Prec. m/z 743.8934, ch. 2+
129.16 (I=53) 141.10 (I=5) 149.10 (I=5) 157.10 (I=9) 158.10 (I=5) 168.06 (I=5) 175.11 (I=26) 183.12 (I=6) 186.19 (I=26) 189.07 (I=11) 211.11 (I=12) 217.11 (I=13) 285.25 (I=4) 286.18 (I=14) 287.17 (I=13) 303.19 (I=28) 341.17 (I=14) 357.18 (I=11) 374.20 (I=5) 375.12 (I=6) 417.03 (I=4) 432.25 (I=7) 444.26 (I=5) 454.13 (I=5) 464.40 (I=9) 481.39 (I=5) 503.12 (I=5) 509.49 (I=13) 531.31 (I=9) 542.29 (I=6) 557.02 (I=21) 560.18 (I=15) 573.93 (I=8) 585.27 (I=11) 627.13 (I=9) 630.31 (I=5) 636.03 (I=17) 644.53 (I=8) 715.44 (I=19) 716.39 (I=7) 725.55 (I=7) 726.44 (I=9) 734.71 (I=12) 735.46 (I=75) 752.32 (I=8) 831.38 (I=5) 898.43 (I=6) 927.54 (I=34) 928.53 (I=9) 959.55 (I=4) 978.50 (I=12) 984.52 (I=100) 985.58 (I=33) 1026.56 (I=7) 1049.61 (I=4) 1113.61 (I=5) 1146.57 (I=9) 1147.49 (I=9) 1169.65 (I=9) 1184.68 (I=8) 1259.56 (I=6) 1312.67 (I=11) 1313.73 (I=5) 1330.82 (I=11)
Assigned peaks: a1 129.16, y2 303.19, y1 175.11, y2-NH3 286.18, b3 341.17, b5 509.49, precursor-H2O 2+ 734.71, b2-NH3 211.11, y8 978.50, y12 1330.82, b12 1312.67, y3-NH3 357.18, y1-H2O 157.10, y10 1146.57, y6 752.32, y10 2+ 573.93, b11 1184.68, y7-H2O 2+ 432.25, b9 1026.56, y11 1259.56, b8 898.43, y11 2+ 630.31, y3 374.20, a5 481.39, y4-NH3 444.26, b10 1113.61, y2-H2O 285.25, y9 1049.61
Best candidate: RALPAPEYQSAQR
Confidence: 0.99
Mods: none; Molecular formula: C64H103N21O20; Calculated monoisotopic mass: 1485.7688 Da; Precursor error: +2.3 ppm; Intensity explained: 37%; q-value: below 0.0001; Protein: Linear gramicidin synthetase subunit D (mps2, Q3L891); Measured neutral mass: 1485.772 Da; Order not fixed by the main ion series: P6-E7

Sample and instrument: Sample source (organism): Mycolicibacterium smegmatis. Experimental condition: material: whole cells; medium: Middlebrook 7H9; time: mid-exponential phase (OD600 0.8); genotype: wild type. Digestion protease: trypsin. Tandem mass spectra were obtained on Orbitrap Fusion. MS2 resolution: low (0.5 m/z tolerance).